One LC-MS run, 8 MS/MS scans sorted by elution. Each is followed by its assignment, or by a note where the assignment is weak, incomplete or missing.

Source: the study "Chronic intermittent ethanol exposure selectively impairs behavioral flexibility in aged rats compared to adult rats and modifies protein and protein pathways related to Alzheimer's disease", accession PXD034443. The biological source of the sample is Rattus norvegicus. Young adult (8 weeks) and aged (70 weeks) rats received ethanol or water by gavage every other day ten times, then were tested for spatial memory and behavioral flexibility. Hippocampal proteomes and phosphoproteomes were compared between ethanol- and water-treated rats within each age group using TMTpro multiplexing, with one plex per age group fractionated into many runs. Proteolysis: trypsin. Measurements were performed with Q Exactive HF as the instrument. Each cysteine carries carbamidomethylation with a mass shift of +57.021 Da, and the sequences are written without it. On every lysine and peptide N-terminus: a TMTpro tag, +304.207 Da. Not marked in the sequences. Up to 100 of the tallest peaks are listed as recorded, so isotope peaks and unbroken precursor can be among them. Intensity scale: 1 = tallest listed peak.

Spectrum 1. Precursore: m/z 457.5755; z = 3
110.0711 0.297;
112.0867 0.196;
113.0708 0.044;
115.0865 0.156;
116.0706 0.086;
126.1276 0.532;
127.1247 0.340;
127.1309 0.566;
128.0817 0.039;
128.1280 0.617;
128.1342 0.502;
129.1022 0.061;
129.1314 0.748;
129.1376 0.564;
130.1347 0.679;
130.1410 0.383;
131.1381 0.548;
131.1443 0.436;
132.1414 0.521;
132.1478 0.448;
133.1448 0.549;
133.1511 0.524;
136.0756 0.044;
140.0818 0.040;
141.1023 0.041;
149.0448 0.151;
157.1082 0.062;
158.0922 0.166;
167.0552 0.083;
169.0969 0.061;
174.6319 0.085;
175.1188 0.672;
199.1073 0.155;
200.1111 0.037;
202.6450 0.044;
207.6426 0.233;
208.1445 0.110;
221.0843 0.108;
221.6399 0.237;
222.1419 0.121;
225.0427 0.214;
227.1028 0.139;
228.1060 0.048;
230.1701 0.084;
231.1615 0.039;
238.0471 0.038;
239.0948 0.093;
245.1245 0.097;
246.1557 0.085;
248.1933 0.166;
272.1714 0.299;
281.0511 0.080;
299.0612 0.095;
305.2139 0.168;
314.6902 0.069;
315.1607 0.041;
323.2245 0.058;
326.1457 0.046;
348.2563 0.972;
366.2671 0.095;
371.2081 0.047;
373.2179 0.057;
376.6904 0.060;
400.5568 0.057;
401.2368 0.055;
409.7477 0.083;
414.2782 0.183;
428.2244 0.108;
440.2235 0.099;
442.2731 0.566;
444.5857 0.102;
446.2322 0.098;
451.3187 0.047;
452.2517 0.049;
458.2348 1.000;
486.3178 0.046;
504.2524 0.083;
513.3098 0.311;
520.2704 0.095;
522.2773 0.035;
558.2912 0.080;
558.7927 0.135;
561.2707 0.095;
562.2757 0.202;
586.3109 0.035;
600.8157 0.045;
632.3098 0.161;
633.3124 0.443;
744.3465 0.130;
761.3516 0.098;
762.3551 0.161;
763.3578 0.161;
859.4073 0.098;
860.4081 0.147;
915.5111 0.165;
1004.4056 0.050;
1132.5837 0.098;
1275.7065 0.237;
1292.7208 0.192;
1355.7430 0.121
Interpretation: HAPEAGGSGQR (99%)
Molecular formula: C50[13C]7H92N18[15N]2O19 | Calculated mass: 1369.7023 Da | Intensity explained: 56% | Backbone bonds with an ion: 7 of 10
Peak annotations: 129.1314: tag reporter | 130.1347: tag reporter | 175.1188: y1 | 128.1280: tag reporter | 442.2731: b1 | 127.1309: tag reporter | 129.1376: tag reporter | 133.1448: tag reporter | 131.1381: tag reporter | 126.1276: tag reporter | 133.1511: tag reporter | 132.1414: tag reporter | 128.1342: tag reporter | 132.1478: tag reporter | 131.1443: tag reporter | 130.1410: tag reporter | 127.1247: tag reporter | 513.3098: b2 | 110.0711: imm. H | 221.6399: b1(2+) | 112.0867: imm. R-NH3 | 414.2782: a1 | 305.2139: tag ion | 158.0922: y1-NH3 | 632.3098: y7 | 222.1419: b1(2+) M+1 | 761.3516: y8 | 561.2707: y6 | 504.2524: y5 | 157.1082: y1-H2O

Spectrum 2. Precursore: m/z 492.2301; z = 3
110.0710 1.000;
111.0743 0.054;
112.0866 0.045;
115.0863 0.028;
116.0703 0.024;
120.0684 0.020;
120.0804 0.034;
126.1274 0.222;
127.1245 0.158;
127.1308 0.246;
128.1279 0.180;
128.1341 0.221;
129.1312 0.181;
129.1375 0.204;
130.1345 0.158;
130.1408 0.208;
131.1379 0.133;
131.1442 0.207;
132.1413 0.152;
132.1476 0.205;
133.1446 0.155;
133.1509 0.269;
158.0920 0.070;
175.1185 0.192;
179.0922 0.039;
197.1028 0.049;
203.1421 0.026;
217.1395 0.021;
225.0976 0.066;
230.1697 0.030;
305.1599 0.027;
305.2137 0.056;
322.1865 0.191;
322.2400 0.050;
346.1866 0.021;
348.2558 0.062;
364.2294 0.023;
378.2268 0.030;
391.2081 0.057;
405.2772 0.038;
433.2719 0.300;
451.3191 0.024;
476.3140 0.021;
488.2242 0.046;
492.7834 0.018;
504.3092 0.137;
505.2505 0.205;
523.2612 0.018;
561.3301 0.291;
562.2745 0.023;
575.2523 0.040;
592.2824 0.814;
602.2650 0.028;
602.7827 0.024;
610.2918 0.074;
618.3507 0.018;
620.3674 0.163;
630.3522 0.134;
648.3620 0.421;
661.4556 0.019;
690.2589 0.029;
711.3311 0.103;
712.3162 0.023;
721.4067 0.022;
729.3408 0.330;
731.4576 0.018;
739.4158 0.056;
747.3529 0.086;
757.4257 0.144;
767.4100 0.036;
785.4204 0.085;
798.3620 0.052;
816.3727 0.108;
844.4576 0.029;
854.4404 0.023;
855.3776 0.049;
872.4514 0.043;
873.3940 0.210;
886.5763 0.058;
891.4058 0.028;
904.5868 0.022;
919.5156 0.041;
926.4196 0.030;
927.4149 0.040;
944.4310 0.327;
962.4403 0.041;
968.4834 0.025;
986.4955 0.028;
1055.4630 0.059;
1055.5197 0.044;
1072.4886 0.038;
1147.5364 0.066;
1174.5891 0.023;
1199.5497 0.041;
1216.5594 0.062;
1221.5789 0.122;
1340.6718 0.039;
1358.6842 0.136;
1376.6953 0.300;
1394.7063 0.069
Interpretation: QAGSHSNS[Phospho]FR (99%)
Molecular formula: C52[13C]7H93N18[15N]2O22P | Calculated mass: 1473.6686 Da | Intensity explained: 79% | Backbone bonds with an ion: 9 of 9
Peak annotations: 110.0710: imm. H | 592.2824: y5-H3PO4 | 648.3620: b4 | 729.3408: y6-H3PO4 | 944.4310: y9-H3PO4 | 433.2719: b1 | 561.3301: b3 | 133.1509: tag reporter | 127.1308: tag reporter | 126.1274: tag reporter | 128.1341: tag reporter | 873.3940: y8-H3PO4 | 130.1408: tag reporter | 131.1442: tag reporter | 132.1476: tag reporter | 505.2505: y4-H3PO4 | 129.1375: tag reporter | 175.1185: y1 | 322.1865: y2 | 129.1312: tag reporter | 128.1279: tag reporter | 620.3674: a4 | 127.1245: tag reporter | 130.1345: tag reporter | 133.1446: tag reporter | 132.1413: tag reporter | 757.4257: a5 | 504.3092: b2 | 630.3522: b4-H2O | 131.1379: tag reporter | 816.3727: y7-H3PO4 | 785.4204: b5 | 158.0920: y1-NH3 | 225.0976: int(SH) | 391.2081: y3-H3PO4 | 305.2137: tag ion | 111.0743: imm. H M+1 | 197.1028: int(SH-CO) | 112.0866: imm. R-NH3 | 1055.5197: b8-H3PO4 | 872.4514: b6 | 405.2772: a1 | 767.4100: b5-H2O | 120.0804: imm. F | 690.2589: y5 | 844.4576: a6 | 986.4955: b7 | 305.1599: y2-NH3 | 968.4834: b7-H2O | 854.4404: b6-H2O | 476.3140: a2

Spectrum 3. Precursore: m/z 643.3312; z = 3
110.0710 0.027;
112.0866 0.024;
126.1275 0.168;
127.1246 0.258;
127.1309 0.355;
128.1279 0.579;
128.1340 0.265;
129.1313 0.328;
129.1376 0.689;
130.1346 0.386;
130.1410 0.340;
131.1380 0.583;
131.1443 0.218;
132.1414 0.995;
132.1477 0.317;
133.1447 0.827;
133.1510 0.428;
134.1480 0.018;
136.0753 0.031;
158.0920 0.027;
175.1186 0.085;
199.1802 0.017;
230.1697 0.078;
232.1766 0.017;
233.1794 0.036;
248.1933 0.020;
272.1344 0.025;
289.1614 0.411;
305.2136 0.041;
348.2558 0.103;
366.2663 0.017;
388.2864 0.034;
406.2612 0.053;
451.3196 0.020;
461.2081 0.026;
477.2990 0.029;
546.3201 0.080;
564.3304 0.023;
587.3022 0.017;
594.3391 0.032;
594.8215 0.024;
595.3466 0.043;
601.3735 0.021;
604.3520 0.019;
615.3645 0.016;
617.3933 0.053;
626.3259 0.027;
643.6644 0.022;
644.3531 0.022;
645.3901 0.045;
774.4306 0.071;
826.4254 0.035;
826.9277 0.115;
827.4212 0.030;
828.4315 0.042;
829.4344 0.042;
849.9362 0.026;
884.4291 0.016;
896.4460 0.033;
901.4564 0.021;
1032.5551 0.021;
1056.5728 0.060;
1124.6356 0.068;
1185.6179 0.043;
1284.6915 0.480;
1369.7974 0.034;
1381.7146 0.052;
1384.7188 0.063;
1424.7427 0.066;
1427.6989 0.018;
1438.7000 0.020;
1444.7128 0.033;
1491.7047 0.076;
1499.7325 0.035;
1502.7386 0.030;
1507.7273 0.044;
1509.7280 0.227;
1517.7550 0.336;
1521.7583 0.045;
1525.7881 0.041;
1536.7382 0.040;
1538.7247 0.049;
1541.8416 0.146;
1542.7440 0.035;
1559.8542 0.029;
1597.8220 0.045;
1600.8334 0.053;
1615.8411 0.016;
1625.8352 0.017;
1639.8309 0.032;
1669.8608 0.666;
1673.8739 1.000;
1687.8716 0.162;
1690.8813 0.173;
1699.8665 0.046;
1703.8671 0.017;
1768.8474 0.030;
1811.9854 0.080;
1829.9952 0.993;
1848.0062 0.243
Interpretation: TAS[Phospho]VEYKGDGGR (99%)
Molecular formula: C67[13C]14H133N18[15N]4O29P | Calculated mass: 1926.9698 Da | Intensity explained: 59% | Backbone bonds with an ion: 8 of 11
Peak annotations: 132.1414: tag reporter | 133.1447: tag reporter | 129.1376: tag reporter | 131.1380: tag reporter | 128.1279: tag reporter | 1284.6915: y9 | 133.1510: tag reporter | 289.1614: y3 | 130.1346: tag reporter | 127.1309: tag reporter | 130.1410: tag reporter | 129.1313: tag reporter | 132.1477: tag reporter | 128.1340: tag reporter | 127.1246: tag reporter | 131.1443: tag reporter | 126.1275: tag reporter | 1541.8416: b9-H3PO4 | 175.1186: y1 | 546.3201: b3-H3PO4 | 774.4306: b5-H3PO4 | 1424.7427: y11-H3PO4 | 1056.5728: y7 | 406.2612: b1 | 645.3901: b4-H3PO4 | 1185.6179: y8 | 305.2136: tag ion | 1369.7974: b7-H3PO4 | 1639.8309: b9 | 136.0753: imm. Y | 477.2990: b2 | 158.0920: y1-NH3 | 461.2081: y5 | 272.1344: y3-NH3 | 112.0866: imm. R-NH3 | 134.1480: tag reporter

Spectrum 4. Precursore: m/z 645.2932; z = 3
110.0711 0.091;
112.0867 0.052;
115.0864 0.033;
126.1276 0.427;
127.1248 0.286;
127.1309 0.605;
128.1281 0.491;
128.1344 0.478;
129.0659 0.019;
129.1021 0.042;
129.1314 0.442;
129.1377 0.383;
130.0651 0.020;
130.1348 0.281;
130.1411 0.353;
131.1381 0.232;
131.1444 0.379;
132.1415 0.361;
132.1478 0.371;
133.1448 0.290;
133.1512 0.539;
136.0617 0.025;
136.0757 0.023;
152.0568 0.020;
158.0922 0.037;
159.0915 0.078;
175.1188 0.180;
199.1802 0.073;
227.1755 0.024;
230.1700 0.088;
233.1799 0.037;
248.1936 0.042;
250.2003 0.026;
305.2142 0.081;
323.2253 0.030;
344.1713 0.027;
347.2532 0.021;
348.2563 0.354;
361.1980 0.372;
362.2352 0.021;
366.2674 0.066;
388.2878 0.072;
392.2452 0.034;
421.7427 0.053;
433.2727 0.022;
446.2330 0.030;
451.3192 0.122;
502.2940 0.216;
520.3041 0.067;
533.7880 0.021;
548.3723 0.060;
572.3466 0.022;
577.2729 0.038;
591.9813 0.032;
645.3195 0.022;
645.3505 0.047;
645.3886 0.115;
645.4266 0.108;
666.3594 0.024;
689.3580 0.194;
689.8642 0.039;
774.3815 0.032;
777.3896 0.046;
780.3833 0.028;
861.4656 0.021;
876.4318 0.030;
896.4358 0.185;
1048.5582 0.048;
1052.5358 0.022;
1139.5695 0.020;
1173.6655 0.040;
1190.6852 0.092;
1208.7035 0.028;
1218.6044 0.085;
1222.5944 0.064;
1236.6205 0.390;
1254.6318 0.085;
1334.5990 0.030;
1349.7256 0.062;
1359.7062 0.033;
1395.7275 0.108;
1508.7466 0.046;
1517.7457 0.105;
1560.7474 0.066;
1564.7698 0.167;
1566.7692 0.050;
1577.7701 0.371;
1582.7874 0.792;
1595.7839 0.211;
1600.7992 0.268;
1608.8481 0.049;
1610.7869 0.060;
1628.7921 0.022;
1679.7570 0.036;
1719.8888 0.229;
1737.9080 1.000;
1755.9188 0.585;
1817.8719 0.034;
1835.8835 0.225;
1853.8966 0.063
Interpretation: GAS[Phospho]PSRHS[Phospho]ISEWR (65%); GAS[Phospho]PS[Phospho]RHSISEWR (20%); GAS[Phospho]PSRHSIS[Phospho]EWR (15%)
Same sequence; the site is what is uncertain.
Peak annotations, taking the likeliest candidate: 127.1309: tag reporter | 133.1512: tag reporter | 128.1281: tag reporter | 128.1344: tag reporter | 129.1314: tag reporter | 126.1276: tag reporter | 1236.6205: y10-H3PO4 | 129.1377: tag reporter | 131.1444: tag reporter | 361.1980: y2 | 132.1478: tag reporter | 132.1415: tag reporter | 130.1411: tag reporter | 133.1448: tag reporter | 127.1248: tag reporter | 130.1348: tag reporter | 131.1381: tag reporter | 502.2940: b3-H3PO4 | 896.4358: y7-H3PO4 | 175.1188: y1 | 110.0711: imm. H | 305.2142: tag ion | 159.0915: imm. W | 421.7427: b6-H3PO4(2+) | 112.0867: imm. R-NH3 | 577.2729: y4 | 158.0922: y1-NH3 | 1334.5990: y10 | 344.1713: y2-NH3 | 1052.5358: y8-H3PO4 | 433.2727: b2 | 362.2352: b1 | 1139.5695: y9-H3PO4

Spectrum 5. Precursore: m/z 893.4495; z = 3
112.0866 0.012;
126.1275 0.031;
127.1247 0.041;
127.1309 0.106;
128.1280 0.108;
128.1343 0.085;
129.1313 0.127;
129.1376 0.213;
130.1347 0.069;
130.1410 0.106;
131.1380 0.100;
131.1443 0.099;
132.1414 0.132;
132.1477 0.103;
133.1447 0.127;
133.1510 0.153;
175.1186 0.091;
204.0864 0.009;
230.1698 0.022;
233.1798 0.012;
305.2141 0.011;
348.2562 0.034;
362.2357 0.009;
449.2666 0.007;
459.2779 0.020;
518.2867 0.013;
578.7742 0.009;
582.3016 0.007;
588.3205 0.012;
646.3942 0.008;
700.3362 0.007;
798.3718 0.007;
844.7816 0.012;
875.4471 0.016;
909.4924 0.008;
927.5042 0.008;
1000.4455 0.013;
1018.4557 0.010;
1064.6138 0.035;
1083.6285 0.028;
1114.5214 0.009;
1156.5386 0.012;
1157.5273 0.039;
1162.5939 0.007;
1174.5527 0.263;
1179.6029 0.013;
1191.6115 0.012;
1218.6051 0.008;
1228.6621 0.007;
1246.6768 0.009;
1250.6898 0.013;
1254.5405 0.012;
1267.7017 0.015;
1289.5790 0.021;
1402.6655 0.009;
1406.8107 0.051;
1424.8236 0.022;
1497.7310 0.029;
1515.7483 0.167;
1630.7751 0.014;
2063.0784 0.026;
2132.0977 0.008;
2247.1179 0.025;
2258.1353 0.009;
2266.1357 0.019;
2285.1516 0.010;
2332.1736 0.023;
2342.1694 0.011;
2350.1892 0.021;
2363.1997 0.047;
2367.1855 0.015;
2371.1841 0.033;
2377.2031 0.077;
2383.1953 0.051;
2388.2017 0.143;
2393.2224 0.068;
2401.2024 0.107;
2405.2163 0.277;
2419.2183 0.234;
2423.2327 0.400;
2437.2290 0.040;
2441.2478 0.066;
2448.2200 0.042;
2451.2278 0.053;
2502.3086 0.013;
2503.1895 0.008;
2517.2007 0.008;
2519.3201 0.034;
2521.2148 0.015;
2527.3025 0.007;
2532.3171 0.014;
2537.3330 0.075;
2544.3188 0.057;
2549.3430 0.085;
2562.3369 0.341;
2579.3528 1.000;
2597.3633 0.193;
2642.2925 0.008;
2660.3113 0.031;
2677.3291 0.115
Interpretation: GS[Phospho]SKDLLDNQSQEEQRR (50%); GSS[Phospho]KDLLDNQSQEEQRR (45%)
Same sequence; the site is what is uncertain.
Peak annotations, taking the likeliest candidate: 1174.5527: y9 | 129.1376: tag reporter | 1515.7483: y12 | 133.1510: tag reporter | 132.1414: tag reporter | 133.1447: tag reporter | 129.1313: tag reporter | 128.1280: tag reporter | 127.1309: tag reporter | 130.1410: tag reporter | 132.1477: tag reporter | 131.1380: tag reporter | 131.1443: tag reporter | 175.1186: y1 | 128.1343: tag reporter | 130.1347: tag reporter | 1406.8107: b8-H3PO4 | 127.1247: tag reporter | 1157.5273: y9-NH3 | 126.1275: tag reporter | 1497.7310: y12-H2O | 2063.0784: y14 | 1289.5790: y10 | 459.2779: y3 | 1630.7751: y13 | 518.2867: b3-H3PO4 | 1156.5386: y9-H2O | 588.3205: y4 | 112.0866: imm. R-NH3 | 305.2141: tag ion | 362.2357: b1 | 578.7742: y9-H2O(2+) | 1402.6655: y11 | 2132.0977: y15-H2O | 646.3942: b7-H3PO4(2+) | 700.3362: y5-NH3 | 582.3016: b5(2+)

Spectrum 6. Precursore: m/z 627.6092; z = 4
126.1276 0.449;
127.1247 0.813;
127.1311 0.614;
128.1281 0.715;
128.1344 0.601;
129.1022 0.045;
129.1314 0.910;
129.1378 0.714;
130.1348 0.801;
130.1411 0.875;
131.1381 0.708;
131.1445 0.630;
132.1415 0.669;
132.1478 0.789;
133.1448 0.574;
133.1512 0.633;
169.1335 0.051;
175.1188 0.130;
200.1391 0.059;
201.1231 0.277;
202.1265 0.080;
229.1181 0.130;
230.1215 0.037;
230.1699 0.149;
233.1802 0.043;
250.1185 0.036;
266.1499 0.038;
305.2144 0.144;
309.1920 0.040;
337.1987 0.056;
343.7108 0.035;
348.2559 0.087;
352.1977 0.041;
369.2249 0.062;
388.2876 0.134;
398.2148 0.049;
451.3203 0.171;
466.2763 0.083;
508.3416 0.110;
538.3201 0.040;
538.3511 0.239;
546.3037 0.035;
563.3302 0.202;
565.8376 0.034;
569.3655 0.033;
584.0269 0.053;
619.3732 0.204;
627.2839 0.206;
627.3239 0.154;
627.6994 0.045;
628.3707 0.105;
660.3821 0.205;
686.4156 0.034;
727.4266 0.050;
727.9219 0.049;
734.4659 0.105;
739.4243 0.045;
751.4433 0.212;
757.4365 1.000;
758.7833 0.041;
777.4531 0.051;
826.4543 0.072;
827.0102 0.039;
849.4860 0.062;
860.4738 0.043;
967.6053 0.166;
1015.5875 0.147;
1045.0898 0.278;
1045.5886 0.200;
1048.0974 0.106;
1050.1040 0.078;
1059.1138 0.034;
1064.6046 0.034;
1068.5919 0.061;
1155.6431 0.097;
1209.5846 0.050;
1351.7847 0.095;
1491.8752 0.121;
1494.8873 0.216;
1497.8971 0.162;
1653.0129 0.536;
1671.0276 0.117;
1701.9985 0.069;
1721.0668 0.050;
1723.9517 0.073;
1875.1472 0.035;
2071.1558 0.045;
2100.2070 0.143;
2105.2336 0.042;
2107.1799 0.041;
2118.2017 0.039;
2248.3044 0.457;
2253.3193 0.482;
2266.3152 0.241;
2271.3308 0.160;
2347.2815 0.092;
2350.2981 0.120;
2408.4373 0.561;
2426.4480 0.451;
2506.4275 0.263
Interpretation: TEKPSKS[Phospho]PPPPPPR (95%)
Molecular formula: C92[13C]21H187N22[15N]6O32P | Calculated mass: 2506.4130 Da | Intensity explained: 61% | Backbone bonds with an ion: 7 of 13
Peak annotations: 757.4365: y7 | 129.1314: tag reporter | 130.1411: tag reporter | 127.1247: tag reporter | 130.1348: tag reporter | 132.1478: tag reporter | 128.1281: tag reporter | 129.1378: tag reporter | 131.1381: tag reporter | 132.1415: tag reporter | 133.1512: tag reporter | 131.1445: tag reporter | 127.1311: tag reporter | 128.1344: tag reporter | 133.1448: tag reporter | 1653.0129: b7-H3PO4 | 126.1276: tag reporter | 660.3821: y6 | 563.3302: y5 | 967.6053: b3 | 305.2144: tag ion | 175.1188: y1 | 466.2763: y4 | 826.4543: y8-H3PO4 | 369.2249: y3 | 352.1977: y3-NH3 | 827.0102: b7-H3PO4(2+) | 1875.1472: y12-H3PO4 | 546.3037: y5-NH3

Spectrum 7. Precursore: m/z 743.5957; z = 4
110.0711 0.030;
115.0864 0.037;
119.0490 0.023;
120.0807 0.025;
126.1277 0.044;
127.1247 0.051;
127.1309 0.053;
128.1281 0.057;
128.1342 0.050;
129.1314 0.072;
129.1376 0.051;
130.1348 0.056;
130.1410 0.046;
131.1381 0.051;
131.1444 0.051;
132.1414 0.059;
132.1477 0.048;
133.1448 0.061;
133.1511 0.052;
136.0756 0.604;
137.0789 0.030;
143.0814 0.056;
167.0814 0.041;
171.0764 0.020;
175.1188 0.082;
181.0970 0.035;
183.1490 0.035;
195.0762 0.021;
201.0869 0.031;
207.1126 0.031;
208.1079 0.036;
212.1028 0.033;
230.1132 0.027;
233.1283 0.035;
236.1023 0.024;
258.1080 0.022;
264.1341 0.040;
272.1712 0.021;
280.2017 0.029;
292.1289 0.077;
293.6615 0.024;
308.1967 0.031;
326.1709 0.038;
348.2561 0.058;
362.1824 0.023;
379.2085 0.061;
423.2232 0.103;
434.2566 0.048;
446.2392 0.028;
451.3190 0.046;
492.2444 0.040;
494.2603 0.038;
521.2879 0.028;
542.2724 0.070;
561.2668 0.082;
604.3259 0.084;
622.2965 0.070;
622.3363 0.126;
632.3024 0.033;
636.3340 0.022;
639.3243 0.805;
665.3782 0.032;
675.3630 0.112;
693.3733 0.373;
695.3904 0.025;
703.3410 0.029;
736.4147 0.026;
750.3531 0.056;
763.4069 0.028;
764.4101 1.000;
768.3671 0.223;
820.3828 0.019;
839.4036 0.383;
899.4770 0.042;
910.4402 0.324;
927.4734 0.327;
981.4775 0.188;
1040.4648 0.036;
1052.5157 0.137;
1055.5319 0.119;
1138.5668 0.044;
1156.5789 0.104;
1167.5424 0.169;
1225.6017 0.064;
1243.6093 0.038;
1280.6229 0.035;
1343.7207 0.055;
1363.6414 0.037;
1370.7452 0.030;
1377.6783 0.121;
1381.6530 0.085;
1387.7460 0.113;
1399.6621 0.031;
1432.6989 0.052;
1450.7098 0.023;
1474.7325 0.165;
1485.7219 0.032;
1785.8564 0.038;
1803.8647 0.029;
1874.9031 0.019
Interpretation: ESTAAYQTSSS[Phospho]PPIDAAAAEPYGFR (75%); ESTAAYQTSS[Phospho]SPPIDAAAAEPYGFR (20%)
Same sequence; the site is what is uncertain.
Peak annotations, taking the likeliest candidate: 764.4101: b5 | 639.3243: y5 | 136.0756: imm. Y | 839.4036: y7 | 693.3733: b4 | 927.4734: b6 | 910.4402: y8 | 768.3671: y6 | 981.4775: y9 | 1167.5424: y11 | 1474.7325: y14 | 1052.5157: y10 | 622.3363: b3 | 1377.6783: y13 | 1055.5319: b7 | 675.3630: b4-H2O | 1156.5789: b8 | 423.2232: int(PPID) | 604.3259: b3-H2O | 175.1188: y1 | 292.1289: int(YQ) | 129.1314: tag reporter | 622.2965: y5-NH3 | 542.2724: y4 | 1225.6017: b9-H2O | 379.2085: y3 | 133.1448: tag reporter | 132.1414: tag reporter | 128.1281: tag reporter | 130.1348: tag reporter | 143.0814: int(AA) | 750.3531: y6-H2O | 127.1309: tag reporter | 133.1511: tag reporter | 129.1376: tag reporter | 131.1381: tag reporter | 127.1247: tag reporter | 131.1444: tag reporter | 128.1342: tag reporter | 132.1477: tag reporter | 434.2566: b1 | 130.1410: tag reporter | 1138.5668: b8-H2O | 126.1277: tag reporter | 899.4770: a6 | 264.1341: int(YQ-CO) | 1243.6093: b9 | 326.1709: int(PID) | 494.2603: int(PPIDA) | 115.0864: int(AA-CO) | 1280.6229: y12 | 212.1028: int(QT-H2O) | 632.3024: y12-NH3(2+) | 665.3782: a4 | 308.1967: int(PPI) | 1399.6621: b11-H3PO4 | 201.0869: int(AE) | 137.0789: imm. Y M+1 | 521.2879: b2 | 230.1132: int(QT) | 736.4147: a5 | 120.0807: imm. F | 362.1824: y3-NH3 | 258.1080: int(DAA)

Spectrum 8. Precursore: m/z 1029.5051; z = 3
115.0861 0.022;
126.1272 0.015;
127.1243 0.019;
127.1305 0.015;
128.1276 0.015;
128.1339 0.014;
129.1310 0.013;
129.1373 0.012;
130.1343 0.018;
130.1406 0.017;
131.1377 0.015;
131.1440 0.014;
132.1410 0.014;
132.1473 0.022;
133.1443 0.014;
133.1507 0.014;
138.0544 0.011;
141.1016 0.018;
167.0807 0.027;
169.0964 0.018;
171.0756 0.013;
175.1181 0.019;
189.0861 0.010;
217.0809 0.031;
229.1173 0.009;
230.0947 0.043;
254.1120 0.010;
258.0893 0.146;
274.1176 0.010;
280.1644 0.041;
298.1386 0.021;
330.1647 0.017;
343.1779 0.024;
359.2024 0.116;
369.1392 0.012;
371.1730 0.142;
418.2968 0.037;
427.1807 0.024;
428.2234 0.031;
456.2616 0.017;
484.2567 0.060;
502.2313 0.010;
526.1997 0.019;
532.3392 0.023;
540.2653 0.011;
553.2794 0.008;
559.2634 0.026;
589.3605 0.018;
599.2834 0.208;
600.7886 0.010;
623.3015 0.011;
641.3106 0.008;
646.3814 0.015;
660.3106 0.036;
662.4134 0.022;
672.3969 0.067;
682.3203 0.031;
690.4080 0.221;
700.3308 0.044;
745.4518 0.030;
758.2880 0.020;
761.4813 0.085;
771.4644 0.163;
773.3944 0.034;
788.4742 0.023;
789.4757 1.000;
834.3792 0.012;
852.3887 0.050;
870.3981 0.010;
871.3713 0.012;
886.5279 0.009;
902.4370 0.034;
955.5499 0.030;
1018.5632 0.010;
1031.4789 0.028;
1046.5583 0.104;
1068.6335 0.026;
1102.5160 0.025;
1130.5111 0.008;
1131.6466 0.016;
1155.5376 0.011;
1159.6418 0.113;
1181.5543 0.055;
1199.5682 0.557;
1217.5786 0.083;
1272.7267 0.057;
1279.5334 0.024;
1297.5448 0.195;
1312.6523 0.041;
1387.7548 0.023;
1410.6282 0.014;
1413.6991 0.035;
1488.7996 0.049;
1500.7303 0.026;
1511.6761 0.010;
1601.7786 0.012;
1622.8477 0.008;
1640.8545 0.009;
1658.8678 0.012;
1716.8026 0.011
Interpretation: LNGTVPCLLDTSTIPAEELTMS[Phospho]PSR (99%)
Molecular formula: C122[13C]7H218N31[15N]2O47PS2 | Calculated mass: 3085.5037 Da | Intensity explained: 89% | Backbone bonds with an ion: 19 of 24
Peak annotations: 789.4757: b5 | 1199.5682: y11-H3PO4 | 690.4080: b4 | 599.2834: int(PCLLD) | 1297.5448: y11 | 771.4644: b5-H2O | 258.0893: int(PC) | 371.1730: int(PCL) | 359.2024: y3 | 1159.6418: b8 | 1046.5583: b7 | 761.4813: a5 | 672.3969: b4-H2O | 484.2567: int(PCLL) | 1272.7267: b9 | 852.3887: y23(3+) | 1488.7996: b11 | 700.3308: int(PCLLDT) | 230.0947: int(PC-CO) | 1312.6523: y12-H3PO4 | 418.2968: b1 | 660.3106: y6-H3PO4 | 1413.6991: y13-H3PO4 | 773.3944: y7-H3PO4 | 902.4370: y8-H3PO4 | 428.2234: y4-H3PO4 | 217.0809: int(DT) | 1031.4789: y9-H3PO4 | 1500.7303: y14-H3PO4 | 559.2634: y5-H3PO4 | 1102.5160: y10-H3PO4 | 1279.5334: y11-H2O | 427.1807: y7-H2O(2+) | 532.3392: b2 | 1387.7548: b10 | 132.1473: tag reporter | 662.4134: a4 | 298.1386: int(PAE) | 758.2880: y6 | 526.1997: y4 | 175.1181: y1 | 127.1243: tag reporter | 130.1343: tag reporter | 589.3605: b3 | 169.0964: int(PA) | 141.1016: int(PA-CO) | 130.1406: tag reporter | 330.1647: int(LDT) | 1131.6466: a8 | 126.1272: tag reporter | 131.1377: tag reporter | 127.1305: tag reporter | 128.1276: tag reporter | 1410.6282: y12 | 131.1440: tag reporter | 132.1410: tag reporter | 128.1339: tag reporter | 133.1443: tag reporter | 133.1507: tag reporter | 129.1310: tag reporter | 171.0756: int(TS-H2O) | 1601.7786: y15-H3PO4 | 871.3713: y7 | 129.1373: tag reporter | 1658.8678: b13-H2O | 540.2653: int(PAEEL) | 1716.8026: y16-H3PO4 | 502.2313: int(CLLD) | 1018.5632: a7 | 189.0861: int(TS) | 1511.6761: y13 | 229.1173: int(LD) | 886.5279: b6 | 641.3106: int(PAEELT)